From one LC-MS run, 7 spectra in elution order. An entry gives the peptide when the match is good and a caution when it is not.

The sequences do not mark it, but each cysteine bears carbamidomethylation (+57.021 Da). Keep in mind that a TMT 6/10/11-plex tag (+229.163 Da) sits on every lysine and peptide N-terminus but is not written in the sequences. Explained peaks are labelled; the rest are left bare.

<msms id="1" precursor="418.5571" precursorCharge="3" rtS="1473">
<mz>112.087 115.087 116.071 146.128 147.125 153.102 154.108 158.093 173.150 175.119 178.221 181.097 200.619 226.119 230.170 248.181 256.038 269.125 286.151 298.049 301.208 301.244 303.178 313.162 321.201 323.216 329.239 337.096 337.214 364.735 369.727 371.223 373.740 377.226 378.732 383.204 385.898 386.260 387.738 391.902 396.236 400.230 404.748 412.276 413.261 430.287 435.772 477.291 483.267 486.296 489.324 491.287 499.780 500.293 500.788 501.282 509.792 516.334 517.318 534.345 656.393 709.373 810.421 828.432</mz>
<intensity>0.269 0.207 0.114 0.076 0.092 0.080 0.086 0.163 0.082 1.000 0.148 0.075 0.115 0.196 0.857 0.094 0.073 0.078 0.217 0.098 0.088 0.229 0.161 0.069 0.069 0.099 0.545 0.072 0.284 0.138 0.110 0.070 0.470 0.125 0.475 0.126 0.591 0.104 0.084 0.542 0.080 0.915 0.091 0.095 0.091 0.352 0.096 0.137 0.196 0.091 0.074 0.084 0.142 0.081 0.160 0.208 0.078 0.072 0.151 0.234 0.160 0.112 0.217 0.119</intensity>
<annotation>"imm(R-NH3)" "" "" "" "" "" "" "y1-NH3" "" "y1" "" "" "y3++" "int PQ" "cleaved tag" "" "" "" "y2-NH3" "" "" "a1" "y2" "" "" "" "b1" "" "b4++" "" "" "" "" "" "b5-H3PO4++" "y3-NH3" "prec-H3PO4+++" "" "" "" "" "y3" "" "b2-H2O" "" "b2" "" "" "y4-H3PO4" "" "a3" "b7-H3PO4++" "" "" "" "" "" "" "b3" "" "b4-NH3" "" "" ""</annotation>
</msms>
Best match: VTSRT(ph)PQR
Match probability: 99%
Molecular formula: C46[13C]4H90N16[15N]O18P
Intensity explained: 58%

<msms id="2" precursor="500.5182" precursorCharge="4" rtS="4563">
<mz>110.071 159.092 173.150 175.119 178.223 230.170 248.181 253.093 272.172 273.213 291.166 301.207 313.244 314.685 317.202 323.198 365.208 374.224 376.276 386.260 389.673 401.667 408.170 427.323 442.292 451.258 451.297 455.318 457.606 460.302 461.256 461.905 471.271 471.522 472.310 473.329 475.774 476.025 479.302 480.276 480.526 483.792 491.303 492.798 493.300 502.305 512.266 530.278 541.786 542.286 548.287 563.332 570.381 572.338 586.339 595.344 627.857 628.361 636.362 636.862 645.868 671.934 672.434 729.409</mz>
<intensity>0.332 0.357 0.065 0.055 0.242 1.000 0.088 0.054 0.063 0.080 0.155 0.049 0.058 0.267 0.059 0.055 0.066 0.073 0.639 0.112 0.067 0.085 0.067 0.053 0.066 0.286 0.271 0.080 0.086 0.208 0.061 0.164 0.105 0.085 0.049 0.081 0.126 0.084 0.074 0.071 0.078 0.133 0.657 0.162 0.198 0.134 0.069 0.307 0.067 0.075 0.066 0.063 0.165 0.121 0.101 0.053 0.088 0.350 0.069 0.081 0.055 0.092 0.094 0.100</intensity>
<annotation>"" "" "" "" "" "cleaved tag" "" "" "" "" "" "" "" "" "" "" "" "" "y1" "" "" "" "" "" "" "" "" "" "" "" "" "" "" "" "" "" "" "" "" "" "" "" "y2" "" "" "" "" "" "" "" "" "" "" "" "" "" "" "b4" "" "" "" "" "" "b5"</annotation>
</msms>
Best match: VPDSTYEM(ox)IGGLDK
Match probability: 65%

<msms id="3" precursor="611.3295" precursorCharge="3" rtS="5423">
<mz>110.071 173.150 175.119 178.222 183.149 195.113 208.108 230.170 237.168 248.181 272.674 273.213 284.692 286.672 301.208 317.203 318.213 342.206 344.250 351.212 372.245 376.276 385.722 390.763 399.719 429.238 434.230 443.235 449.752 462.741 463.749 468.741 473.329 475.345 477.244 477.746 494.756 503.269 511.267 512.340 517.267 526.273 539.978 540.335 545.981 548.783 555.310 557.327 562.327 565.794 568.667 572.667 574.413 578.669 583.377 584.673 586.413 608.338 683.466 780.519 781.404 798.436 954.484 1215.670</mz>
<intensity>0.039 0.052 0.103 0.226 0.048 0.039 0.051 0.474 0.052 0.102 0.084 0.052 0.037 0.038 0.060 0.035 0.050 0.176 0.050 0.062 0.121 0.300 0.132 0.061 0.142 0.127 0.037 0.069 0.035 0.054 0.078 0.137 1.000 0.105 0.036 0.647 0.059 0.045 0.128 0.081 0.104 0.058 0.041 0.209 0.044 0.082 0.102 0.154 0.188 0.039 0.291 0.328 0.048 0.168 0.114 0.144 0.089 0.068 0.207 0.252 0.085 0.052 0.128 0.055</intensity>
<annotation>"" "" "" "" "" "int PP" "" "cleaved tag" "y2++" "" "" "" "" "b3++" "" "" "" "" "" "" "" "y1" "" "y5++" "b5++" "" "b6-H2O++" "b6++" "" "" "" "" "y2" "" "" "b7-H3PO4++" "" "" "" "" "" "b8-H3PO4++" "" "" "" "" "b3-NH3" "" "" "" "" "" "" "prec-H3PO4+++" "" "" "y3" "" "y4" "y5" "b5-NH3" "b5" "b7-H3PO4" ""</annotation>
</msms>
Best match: GREPESS(ph)PPLPK
Match probability: 90%
Runners-up: GREPES(ph)SPPLPK (prob. 10%)
The peaks do not settle the modification site.
Molecular formula: C72[13C]8H133N18[15N]2O26P
Intensity explained: 48%

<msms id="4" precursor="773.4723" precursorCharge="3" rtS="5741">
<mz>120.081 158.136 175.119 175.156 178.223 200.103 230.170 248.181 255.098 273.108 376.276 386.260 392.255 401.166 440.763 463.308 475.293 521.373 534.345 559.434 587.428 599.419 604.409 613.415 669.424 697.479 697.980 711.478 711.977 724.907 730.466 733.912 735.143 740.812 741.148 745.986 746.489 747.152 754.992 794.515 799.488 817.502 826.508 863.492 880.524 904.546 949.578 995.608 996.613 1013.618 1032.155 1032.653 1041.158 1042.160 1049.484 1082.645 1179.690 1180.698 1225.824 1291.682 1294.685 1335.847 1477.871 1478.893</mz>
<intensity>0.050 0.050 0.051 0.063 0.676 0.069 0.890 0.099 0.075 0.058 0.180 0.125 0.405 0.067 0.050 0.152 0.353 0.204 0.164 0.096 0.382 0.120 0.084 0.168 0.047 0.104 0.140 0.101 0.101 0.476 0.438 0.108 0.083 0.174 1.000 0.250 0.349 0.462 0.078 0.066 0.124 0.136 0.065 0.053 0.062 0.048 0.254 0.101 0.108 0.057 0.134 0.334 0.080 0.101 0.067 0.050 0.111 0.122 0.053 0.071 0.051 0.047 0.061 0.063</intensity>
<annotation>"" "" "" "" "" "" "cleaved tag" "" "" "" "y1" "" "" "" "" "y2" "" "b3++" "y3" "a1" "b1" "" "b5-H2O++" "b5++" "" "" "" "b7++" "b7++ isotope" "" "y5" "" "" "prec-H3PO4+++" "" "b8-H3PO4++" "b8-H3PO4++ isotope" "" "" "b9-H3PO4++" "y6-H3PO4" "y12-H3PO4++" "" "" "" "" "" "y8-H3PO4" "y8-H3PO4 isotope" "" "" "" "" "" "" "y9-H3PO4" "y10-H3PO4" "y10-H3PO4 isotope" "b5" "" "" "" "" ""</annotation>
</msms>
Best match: KPKPSPVS(ph)PVASK
Match probability: 98%
Molecular formula: C92[13C]16H185N20[15N]4O28P
Intensity explained: 42%

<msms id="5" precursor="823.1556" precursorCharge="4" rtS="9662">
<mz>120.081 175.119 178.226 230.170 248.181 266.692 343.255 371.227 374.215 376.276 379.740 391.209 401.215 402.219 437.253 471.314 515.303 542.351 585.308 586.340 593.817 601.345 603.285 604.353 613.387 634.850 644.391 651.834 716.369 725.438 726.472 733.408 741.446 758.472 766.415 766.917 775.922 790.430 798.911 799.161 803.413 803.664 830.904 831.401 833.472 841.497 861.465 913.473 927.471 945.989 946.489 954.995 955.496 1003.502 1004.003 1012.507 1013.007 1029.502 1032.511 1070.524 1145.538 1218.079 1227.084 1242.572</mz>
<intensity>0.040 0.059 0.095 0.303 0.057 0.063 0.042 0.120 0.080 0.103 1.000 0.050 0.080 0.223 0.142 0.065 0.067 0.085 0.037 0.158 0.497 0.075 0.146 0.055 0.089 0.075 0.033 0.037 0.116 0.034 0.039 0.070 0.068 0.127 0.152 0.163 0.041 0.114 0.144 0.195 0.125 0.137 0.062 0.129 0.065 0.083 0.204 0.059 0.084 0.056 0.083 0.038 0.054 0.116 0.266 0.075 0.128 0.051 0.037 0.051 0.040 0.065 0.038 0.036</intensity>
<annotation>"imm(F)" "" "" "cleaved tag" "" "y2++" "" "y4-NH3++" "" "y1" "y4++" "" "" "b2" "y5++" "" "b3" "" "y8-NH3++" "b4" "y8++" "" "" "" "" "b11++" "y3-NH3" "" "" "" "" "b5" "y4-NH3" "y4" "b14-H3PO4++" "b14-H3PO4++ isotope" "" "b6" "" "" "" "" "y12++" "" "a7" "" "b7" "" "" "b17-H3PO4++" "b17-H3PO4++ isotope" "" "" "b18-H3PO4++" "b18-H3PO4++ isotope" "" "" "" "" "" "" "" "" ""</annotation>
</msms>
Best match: GDLAFGAPGPRPPS(ph)PFDDPTDDPERK
Match probability: 99%
Molecular formula: C137[13C]8H220N35[15N]2O48P
Intensity explained: 61%

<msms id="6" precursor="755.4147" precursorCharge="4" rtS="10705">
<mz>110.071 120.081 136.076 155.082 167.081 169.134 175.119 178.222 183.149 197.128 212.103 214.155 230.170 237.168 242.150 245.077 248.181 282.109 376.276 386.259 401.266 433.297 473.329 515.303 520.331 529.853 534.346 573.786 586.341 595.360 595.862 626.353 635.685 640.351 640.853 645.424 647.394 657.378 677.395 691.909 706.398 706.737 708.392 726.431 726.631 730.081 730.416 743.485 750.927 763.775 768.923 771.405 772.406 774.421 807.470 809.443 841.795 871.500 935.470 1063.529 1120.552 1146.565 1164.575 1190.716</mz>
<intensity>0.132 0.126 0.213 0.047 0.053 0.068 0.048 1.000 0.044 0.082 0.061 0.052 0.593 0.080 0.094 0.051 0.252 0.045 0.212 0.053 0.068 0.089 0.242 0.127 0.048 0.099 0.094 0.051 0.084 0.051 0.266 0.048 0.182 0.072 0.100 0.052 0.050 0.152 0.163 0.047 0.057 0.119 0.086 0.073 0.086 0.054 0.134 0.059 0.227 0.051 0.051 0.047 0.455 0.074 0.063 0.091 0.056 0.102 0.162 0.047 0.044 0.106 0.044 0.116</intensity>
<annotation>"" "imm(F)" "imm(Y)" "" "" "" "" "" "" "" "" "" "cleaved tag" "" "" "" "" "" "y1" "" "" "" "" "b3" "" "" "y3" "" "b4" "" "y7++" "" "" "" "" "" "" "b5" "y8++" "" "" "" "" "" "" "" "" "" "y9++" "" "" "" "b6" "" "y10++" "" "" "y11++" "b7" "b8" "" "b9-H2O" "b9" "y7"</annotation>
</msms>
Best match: GIDAADYQTIQIFYPSKDGTK
Match probability: 99%
Molecular formula: C129[13C]12H219N28[15N]3O41
Intensity explained: 43%

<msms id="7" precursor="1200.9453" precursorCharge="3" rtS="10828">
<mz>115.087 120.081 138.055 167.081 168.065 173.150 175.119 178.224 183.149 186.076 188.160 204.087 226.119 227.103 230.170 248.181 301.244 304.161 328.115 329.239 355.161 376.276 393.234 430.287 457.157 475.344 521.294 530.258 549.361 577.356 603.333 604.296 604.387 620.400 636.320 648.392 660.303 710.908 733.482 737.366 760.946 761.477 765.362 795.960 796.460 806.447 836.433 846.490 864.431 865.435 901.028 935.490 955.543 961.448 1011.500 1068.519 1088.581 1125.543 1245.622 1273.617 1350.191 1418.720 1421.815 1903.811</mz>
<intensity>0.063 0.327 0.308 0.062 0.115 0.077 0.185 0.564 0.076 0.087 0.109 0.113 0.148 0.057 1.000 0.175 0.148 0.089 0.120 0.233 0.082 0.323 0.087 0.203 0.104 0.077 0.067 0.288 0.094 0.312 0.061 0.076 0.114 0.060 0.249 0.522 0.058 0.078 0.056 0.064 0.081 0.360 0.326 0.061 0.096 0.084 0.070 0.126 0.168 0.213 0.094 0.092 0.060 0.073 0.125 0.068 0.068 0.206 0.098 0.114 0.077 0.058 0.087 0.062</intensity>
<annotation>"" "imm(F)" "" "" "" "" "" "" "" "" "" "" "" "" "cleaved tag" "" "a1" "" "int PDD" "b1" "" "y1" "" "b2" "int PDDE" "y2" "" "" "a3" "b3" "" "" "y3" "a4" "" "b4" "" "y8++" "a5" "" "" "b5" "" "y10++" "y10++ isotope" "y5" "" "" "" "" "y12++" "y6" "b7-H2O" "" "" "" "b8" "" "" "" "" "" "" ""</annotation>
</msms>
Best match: VTFALPDDEAEDTS(ph)PLAVKQESDEVK
Match probability: 85%
Runners-up: VTFALPDDEAEDT(ph)SPLAVKQESDEVK (prob. 15%)
The peaks do not settle the modification site.
Molecular formula: C146[13C]12H254N32[15N]3O57P
Intensity explained: 47%

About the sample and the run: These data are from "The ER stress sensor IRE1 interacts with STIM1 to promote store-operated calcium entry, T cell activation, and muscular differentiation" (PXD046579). Material from Mus musculus was analysed. Phosphoproteomic comparison of IRE1 knockout mouse embryonic fibroblasts with knockout cells re-expressing HA-tagged IRE1, grown in 25 mM glucose medium. Biological replicates of both genotypes were TMT-labelled, pooled and analysed in a single multiplexed run after phosphopeptide enrichment. Recorded for this sample: strain: mouse embryonic fibroblasts; material: cells; medium: 25 mM glucose medium; extract: Fe-NTA phosphopeptide enrichment; mixed genotypes: IRE1 knockout and IRE1 knockout with IRE1-HA re-expression. Enzyme: trypsin. Instrument used: Orbitrap Fusion Lumos. Fragmentation used: HCD.